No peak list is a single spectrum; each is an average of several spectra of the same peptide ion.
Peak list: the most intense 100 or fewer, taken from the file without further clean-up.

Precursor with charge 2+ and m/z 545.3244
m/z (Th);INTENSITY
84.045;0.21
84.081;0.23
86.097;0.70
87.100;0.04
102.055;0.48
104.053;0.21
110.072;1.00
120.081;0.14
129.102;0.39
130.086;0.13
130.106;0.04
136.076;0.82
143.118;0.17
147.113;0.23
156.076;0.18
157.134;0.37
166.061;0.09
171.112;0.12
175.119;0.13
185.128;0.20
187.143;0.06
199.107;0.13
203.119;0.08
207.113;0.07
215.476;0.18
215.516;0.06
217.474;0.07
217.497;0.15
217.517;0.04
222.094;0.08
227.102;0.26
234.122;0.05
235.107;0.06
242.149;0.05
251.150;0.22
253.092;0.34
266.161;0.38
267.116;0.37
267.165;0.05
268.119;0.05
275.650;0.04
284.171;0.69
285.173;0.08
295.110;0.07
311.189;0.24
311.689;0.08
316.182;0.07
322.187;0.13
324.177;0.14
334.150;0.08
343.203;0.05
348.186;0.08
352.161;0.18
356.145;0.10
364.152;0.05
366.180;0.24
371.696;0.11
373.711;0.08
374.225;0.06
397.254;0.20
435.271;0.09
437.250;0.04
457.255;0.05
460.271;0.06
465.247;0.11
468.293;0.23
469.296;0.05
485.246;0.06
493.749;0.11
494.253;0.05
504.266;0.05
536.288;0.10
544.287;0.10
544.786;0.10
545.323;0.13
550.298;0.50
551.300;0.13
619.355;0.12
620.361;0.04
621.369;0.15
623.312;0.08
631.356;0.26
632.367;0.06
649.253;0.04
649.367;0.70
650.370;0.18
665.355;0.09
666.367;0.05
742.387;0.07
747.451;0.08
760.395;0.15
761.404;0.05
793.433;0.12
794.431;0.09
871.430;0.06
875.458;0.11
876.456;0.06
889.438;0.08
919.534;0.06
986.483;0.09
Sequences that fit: {"AVATKYLPAR": "99%"}
Calculated monoisotopic mass: 1088.6342 Da | Explained intensity: 18%
Annotated peaks: 175.119 = y1, 619.355 = y5, 919.534 = y8, 460.271 = y8++, 171.112 = b2, 242.149 = b3, 343.203 = b4, 747.451 = b7, 374.225 = b7++, 143.118 = a2, 545.323 = parent++, 84.081 = imm. K-NH3, 86.097 = imm. L/I, 136.076 = imm. Y, 87.100 = imm. L/I iso1, 620.361 = y5 iso1

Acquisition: The biological source of the sample is Escherichia coli. Fragmentation mode: HCD.